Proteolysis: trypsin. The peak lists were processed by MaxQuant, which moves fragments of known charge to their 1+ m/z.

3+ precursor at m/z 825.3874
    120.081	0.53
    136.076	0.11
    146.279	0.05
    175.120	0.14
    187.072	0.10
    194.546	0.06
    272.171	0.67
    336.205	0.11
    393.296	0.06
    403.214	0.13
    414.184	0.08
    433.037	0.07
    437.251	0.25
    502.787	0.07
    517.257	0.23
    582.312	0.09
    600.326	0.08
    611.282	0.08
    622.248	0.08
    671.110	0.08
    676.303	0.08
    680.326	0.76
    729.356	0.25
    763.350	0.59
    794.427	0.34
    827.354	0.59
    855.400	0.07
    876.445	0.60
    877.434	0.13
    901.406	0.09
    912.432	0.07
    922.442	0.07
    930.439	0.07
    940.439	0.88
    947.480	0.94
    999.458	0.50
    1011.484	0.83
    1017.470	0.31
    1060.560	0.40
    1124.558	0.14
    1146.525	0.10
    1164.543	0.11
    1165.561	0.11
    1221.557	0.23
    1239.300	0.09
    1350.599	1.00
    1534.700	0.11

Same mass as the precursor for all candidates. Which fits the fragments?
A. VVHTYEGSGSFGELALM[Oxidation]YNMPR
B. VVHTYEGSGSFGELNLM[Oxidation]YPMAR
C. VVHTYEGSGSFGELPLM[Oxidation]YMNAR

Chosen: A (VVHTYEGSGSFGELALM[Oxidation]YNMPR).

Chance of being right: 99%
Peak assignments: 120.081 imm. F, 136.076 imm. Y, 175.120 y1+, 187.072 internal EG, 272.171 y2+, 336.205 b3+, 403.214 y3+, 414.184 y6++, 437.251 b4+, 517.257 y4+, 582.312 b5-H2O+, 600.326 b5+, 611.282 b12++, 680.326 y5+, 729.356 b6+, 827.354 y6+, 855.400 b8-H2O+, 876.445 y7-CH4SO+, 912.432 b9-H2O+, 930.439 b9+, 940.439 y7+, 947.480 y8-CH4SO+, 999.458 b10-H2O+, 1011.484 y8+, 1017.470 b10+, 1060.560 y9-CH4SO+, 1124.558 y9+, 1146.525 b11-H2O+, 1164.543 b11+, 1221.557 b12+, 1350.599 b13+, 1534.700 b15+